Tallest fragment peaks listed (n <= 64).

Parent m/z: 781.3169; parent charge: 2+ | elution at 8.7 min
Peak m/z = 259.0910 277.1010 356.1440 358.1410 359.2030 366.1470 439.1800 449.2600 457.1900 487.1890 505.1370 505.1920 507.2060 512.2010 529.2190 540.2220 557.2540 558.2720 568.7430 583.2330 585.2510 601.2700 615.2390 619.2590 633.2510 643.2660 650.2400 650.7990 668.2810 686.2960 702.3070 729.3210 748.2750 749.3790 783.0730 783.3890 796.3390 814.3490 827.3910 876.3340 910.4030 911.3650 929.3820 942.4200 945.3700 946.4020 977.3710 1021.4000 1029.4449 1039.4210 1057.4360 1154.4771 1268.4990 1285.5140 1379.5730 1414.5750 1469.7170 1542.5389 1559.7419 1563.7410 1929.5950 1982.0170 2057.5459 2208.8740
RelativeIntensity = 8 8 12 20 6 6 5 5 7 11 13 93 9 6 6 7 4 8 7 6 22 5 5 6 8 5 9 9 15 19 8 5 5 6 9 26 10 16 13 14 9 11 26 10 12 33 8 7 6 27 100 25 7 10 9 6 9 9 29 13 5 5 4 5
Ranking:
* PEETQTQDQPMEE, high
PTMs: none
Elemental formula: C62H96N16O29S
Theoretical neutral mass: 1560.6250 Da
Intensity explained: 60%
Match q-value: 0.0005
Taxon: Mus musculus
Annotated peaks: 277.1010 y(2); 505.1920 y(4); 633.2510 y(5); 748.2750 y(6); 876.3340 y(7); 977.3710 y(8); 356.1440 b(3); 457.1900 b(4); 585.2510 b(5); 686.2960 b(6); 814.3490 b(7); 929.3820 b(8); 1057.4360 b(9); 1154.4771 b(10); 1285.5140 b(11); 1414.5750 b(12); 259.0910 y(2)-H2O; 487.1890 y(4)-H2O; 615.2390 y(5)-H2O; 439.1800 b(4)-H2O; 668.2810 b(6)-H2O; 796.3390 b(7)-H2O; 911.3650 b(8)-H2O; 1039.4210 b(9)-H2O; 1268.4990 b(11)-NH3; 557.2540 a(5); 1029.4449 a(9); 358.1410 internal PME

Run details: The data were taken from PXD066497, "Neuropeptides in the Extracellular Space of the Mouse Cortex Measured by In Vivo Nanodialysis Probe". Taxonomy: Mus musculus. The peptides under study were measured in the absence of a protease digestion step. Instrument: timsTOF Pro.